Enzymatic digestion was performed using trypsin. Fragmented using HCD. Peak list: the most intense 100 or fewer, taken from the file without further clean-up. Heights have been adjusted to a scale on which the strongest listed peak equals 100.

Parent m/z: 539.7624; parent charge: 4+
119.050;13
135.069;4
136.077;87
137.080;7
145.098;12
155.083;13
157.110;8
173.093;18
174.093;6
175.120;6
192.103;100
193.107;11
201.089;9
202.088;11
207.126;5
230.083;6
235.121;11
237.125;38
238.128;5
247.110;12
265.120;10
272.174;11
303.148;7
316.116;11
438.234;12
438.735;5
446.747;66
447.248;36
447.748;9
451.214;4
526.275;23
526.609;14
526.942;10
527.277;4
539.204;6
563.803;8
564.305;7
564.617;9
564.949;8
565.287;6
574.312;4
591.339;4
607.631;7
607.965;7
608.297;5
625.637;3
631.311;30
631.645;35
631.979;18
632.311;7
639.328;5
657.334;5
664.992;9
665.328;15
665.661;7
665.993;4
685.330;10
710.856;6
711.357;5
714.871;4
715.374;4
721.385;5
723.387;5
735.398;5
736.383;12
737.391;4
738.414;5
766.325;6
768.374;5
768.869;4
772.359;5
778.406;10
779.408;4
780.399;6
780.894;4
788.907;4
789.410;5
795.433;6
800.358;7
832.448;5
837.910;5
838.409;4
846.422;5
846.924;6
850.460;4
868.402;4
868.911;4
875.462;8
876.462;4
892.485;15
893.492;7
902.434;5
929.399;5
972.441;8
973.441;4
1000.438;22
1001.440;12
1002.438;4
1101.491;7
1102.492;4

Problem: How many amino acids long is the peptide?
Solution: 17 residues.

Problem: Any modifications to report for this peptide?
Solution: No.

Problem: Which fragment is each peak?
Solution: 175.120: y1 +R | 272.174: y2 +P | 591.339: y4 +YR | 738.414: y5 +F | 795.433: y6 +G | 892.485: y7 +P | 446.747: y7^2 | 563.803: y9^2 +PH | 723.387: y11^2 +YR | 788.907: y12^2 +M | 526.275: y12^3 | 846.422: y13^2 +D | 564.617: y13^3 | 607.631: y14^3 +E | 631.311: y15^3 +A | 664.992: y16^3 +T | 265.120: b2 +YT | 157.110: y1-H2O | 574.312: y4-NH3 | 721.385: y5-NH3 | 778.406: y6-NH3 | 875.462: y7-NH3 | 438.234: y7-NH3^2 | 714.871: y11-NH3^2 | 780.399: y12-NH3^2 | 837.910: y13-NH3^2 | 902.434: y14-NH3^2 | 247.110: b2-H2O | 237.125: a2 | 145.098: internal TA-CO | 155.083: internal PG | 173.093: internal TA | 201.089: internal AE | 207.126: internal PH-CO | 235.121: internal PH | 316.116: internal AED | 451.214: internal MYR | 136.077: immonium Y | 137.080: immonium Y isotope | 238.128: a2 isotope | 438.735: y7-NH3^2 isotope | 447.248: y7^2 isotope | 447.748: y7^2 2nd isotope | 526.609: y12^3 isotope | 526.942: y12^3 2nd isotope | 527.277: y12^3 3rd isotope | 564.305: y9^2 isotope | 564.949: y13^3 isotope | 565.287: y13^3 2nd isotope | 607.965: y14^3 isotope | 608.297: y14^3 2nd isotope | 631.645: y15^3 isotope | 631.979: y15^3 2nd isotope | 632.311: y15^3 3rd isotope | 665.328: y16^3 isotope | 665.661: y16^3 2nd isotope | 665.993: y16^3 3rd isotope | 715.374: y11-NH3^2 isotope | 779.408: y6-NH3 isotope | 780.894: y12-NH3^2 isotope | 789.410: y12^2 isotope | 838.409: y13-NH3^2 isotope | 846.924: y13^2 isotope | 876.462: y7-NH3 isotope | 893.492: y7 isotope

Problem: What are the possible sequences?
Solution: YTAEDMYRPHPGFYRPR
Assignment confidence: 0.99